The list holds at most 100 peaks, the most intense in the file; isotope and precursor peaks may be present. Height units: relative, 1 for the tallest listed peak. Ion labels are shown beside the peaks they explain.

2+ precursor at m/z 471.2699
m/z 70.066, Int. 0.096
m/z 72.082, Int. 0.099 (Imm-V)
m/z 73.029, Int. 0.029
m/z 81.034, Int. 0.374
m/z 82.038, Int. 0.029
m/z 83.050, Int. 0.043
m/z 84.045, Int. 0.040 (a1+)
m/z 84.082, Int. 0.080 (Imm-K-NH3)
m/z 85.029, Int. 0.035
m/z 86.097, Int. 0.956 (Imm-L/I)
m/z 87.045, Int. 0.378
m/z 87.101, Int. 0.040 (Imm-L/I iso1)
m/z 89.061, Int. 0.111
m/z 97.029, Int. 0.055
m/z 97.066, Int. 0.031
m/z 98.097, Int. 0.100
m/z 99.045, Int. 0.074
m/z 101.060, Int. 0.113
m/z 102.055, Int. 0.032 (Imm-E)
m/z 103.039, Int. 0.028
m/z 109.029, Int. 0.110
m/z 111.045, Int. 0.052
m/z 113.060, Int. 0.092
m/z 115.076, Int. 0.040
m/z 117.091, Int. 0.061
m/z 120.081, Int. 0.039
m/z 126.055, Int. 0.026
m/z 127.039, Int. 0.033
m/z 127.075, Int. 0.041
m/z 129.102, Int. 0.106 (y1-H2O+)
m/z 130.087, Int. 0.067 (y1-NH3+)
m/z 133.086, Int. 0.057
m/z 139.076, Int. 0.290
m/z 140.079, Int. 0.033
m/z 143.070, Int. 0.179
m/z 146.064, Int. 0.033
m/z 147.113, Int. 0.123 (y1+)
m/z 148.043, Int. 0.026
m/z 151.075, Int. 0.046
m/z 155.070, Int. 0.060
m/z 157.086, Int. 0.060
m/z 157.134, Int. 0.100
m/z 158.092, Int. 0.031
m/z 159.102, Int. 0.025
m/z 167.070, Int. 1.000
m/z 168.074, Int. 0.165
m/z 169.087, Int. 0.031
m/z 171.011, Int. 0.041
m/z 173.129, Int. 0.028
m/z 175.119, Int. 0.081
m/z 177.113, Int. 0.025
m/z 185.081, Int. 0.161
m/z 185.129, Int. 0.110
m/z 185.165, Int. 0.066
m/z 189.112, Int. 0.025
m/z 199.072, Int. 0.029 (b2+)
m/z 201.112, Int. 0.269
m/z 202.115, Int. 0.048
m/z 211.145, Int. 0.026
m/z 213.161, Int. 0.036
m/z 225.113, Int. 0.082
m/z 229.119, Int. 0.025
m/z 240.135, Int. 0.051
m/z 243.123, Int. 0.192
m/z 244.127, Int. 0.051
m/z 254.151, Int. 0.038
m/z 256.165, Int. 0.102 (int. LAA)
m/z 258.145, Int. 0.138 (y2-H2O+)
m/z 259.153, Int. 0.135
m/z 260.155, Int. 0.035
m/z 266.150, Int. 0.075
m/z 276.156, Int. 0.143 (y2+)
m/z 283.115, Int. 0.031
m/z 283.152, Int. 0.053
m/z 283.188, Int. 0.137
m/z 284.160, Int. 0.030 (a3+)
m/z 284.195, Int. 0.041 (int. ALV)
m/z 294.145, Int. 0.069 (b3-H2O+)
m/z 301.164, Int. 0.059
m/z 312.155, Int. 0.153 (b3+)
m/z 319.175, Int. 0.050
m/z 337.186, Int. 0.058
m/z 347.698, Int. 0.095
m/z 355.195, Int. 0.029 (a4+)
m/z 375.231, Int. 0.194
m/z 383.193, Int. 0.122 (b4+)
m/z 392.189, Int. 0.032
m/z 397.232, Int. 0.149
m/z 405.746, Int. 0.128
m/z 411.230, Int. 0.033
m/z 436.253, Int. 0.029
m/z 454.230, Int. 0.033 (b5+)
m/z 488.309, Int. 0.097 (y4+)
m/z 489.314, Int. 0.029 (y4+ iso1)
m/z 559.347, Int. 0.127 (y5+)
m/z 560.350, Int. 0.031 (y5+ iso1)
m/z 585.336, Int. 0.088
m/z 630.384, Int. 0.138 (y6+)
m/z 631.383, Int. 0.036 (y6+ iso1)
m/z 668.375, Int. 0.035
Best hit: (pyro)-QSLAALVEK - 99%
PTMs: cyclisation to pyroglutamate on the N-terminus
Elemental formula: C42H72N10O14
Calculated mass: 940.5229 Da
Error: +2.4 ppm
Taxon: Mycolicibacterium smegmatis
Measured neutral mass: 940.525 Da

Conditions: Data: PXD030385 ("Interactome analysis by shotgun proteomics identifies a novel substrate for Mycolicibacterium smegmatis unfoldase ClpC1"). The biological source of the sample is Mycolicibacterium smegmatis MC2 155. Sample details: strain: MC2155; treatment: anti-FLAG co-immunoprecipitation. Proteins were cut into peptides with trypsin. Data acquired on Q Exactive.